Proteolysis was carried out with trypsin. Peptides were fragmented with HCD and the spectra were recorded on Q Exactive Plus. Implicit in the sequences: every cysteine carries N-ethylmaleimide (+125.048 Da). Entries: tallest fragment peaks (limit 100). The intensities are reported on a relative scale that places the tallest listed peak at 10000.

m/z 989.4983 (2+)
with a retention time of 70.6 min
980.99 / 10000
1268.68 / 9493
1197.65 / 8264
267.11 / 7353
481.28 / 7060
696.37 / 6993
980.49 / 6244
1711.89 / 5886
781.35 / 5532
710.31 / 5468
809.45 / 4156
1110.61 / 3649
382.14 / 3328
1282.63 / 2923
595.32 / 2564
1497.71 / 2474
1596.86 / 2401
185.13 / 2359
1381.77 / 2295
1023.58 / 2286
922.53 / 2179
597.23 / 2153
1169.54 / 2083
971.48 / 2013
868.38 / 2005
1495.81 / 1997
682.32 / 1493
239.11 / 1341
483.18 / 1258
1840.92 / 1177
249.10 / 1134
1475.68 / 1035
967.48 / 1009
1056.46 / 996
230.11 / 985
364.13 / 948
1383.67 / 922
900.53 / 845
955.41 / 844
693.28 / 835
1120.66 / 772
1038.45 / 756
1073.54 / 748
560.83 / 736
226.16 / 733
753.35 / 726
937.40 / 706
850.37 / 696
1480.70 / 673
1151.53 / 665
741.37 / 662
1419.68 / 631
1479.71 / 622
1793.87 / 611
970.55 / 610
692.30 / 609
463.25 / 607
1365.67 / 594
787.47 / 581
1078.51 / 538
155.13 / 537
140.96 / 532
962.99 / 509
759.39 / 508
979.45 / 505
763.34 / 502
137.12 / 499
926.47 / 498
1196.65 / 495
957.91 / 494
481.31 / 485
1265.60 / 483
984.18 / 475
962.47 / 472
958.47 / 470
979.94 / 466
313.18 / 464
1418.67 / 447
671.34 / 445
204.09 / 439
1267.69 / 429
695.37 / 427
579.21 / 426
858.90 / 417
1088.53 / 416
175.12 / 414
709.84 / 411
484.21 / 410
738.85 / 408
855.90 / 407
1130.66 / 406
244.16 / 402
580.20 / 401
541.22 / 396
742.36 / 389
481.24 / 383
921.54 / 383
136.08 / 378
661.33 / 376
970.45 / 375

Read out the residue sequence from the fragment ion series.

The precursor m/z of 989.4983 at charge 2+ translates to a neutral mass of 1976.982 Da.

y ladder as read from the C-terminus, with water plus a proton (19.018) as the base:
y1 185.13: +166.11 = R(+10.01)
y2 313.18: +128.05 = Q
y4 481.28: +168.10 = a mass that would fit A + P
y5 595.32: +114.04 = N
y6 696.37: +101.05 = T
y7 809.45: +113.08 = L/I
y8 922.53: +113.08 = L/I
y9 1023.58: +101.05 = T
y10 1110.61: +87.03 = S
y11 1197.65: +87.04 = S
y12 1268.68: +71.03 = A
y13 1381.77: +113.09 = L/I
y14 1495.81: +114.04 = N
y15 1596.86: +101.05 = T
y16 1711.89: +115.03 = D
y17 1840.92: +129.03 = E
MH+ minus the last y ion: 137.07 = H

The b series goes from the N-terminus, and its starting value is a proton (1.007):
b2 267.11: +266.10 = a mass that would fit E + H
b3 382.14: +115.03 = D
b4 483.18: +101.04 = T
b5 597.23: +114.05 = N
b6 710.31: +113.08 = L/I
b7 781.35: +71.04 = A
b8 868.38: +87.03 = S
b9 955.41: +87.03 = S
b10 1056.46: +101.05 = T
b11 1169.54: +113.08 = L/I
b12 1282.63: +113.09 = L/I
b13 1383.67: +101.04 = T
b14 1497.71: +114.04 = N
b? 1793.87: +296.16 = an unassigned stretch
From the final b ion to the full peptide (MH+, water subtracted): 166.11 = R(+10.01)

That gives HEDTNLASSTLLTN(168.10 Da)QR(+10); these steps do not settle the rest. Leu and Ile weigh the same, so both are written L.

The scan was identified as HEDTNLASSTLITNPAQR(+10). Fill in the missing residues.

Gap 168.10 -> PA (168.090)
Its calculated mass is 1976.979 Da, and the precursor gives 1976.982.

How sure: very high, 99%
Fragment matches:
m/z 185.13: y1
m/z 239.11: a2
m/z 249.10: b2-H2O
m/z 267.11: b2
m/z 313.18: y2
m/z 364.13: b3-H2O
m/z 382.14: b3
m/z 481.28: y4
m/z 483.18: b4
m/z 579.21: b5-H2O
m/z 580.20: b5-NH3
m/z 595.32: y5
m/z 597.23: b5
m/z 682.32: a6
m/z 692.30: b6-H2O
m/z 693.28: b6-NH3
m/z 696.37: y6
m/z 710.31: b6
m/z 753.35: a7
m/z 763.34: b7-H2O
m/z 781.35: b7
m/z 809.45: y7
m/z 850.37: b8-H2O
m/z 868.38: b8
m/z 922.53: y8
m/z 937.40: b9-H2O
m/z 955.41: b9
m/z 980.49: parent-H2O++
m/z 980.99: parent-NH3++
m/z 1023.58: y9
m/z 1038.45: b10-H2O
m/z 1056.46: b10
m/z 1110.61: y10
m/z 1151.53: b11-H2O
m/z 1169.54: b11
m/z 1197.65: y11
m/z 1265.60: b12-NH3
m/z 1268.68: y12
m/z 1282.63: b12
m/z 1365.67: b13-H2O
m/z 1381.77: y13
m/z 1383.67: b13
m/z 1479.71: b14-H2O
m/z 1480.70: b14-NH3
m/z 1495.81: y14
m/z 1497.71: b14
m/z 1596.86: y15
m/z 1711.89: y16
m/z 1793.87: b17
m/z 1840.92: y17